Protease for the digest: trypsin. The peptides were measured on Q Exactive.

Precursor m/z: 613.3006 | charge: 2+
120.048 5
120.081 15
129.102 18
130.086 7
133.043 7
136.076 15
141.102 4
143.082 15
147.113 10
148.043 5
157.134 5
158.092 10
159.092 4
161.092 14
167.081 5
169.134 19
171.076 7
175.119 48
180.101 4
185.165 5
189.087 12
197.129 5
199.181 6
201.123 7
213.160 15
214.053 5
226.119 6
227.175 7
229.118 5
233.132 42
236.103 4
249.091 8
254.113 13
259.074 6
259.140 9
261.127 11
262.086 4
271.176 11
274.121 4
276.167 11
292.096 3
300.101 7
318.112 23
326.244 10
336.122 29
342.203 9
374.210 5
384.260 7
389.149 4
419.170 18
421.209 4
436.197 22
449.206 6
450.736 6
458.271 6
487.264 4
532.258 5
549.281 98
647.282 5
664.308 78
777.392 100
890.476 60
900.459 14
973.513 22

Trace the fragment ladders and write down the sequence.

The precursor at m/z 613.3006 with charge 2+ has a neutral mass of 1224.587 Da.

y series from the C-terminal end, starting value H2O + H+ (19.018):
y1 175.119: +156.101 = R
y2 276.167: +101.048 = T
y3 436.197: +160.030 = C(+57.02)
y4 549.281: +113.084 = L/I
y5 664.308: +115.027 = D
y6 777.392: +113.084 = L/I
y7 890.476: +113.084 = L/I
Spacing between the final y ion and MH+: 335.12 = a gap (residues unknown)

b ladder from the N-terminus, baseline proton = 1.007:
b2 189.087: +188.080 = a mass that would fit G + M, or S + T
b3 336.122: +147.035 = M(+15.99)
b4 449.206: +113.084 = L/I

Partial sequence: (188.080 Da)M(+15.99)LLDLC(+57.02)TR. Each L may be isoleucine.

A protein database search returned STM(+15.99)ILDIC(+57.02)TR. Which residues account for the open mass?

188.080 Da is ST, whose residues add up to 188.080.
Calculated mass 1224.584 Da; observed 1224.587 Da.

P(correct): 99%
Labelled peaks:
133.043	immonium C(cam)
158.092	y1-NH3+
161.092	a2+
171.076	b2-H2O+
175.119	y1+
189.087	b2+
199.181	int IL-CO
201.123	int LD-CO
227.175	int IL
229.118	int LD
233.132	int M(+15.99)I-CO
249.091	int TM(+15.99)
259.140	y2-NH3+
261.127	int M(+15.99)I
262.086	int C(+57.02)T
274.121	int IC(+57.02)
276.167	y2+
318.112	b3-H2O+
336.122	b3+
342.203	int ILD
374.210	int M(+15.99)IL
389.149	int DIC(+57.02)
419.170	y3-NH3+
421.209	a4+
436.197	y3+
449.206	b4+
532.258	y4-NH3+
549.281	y4+
647.282	y5-NH3+
664.308	y5+
777.392	y6+
890.476	y7+
973.513	y8-CH4SO+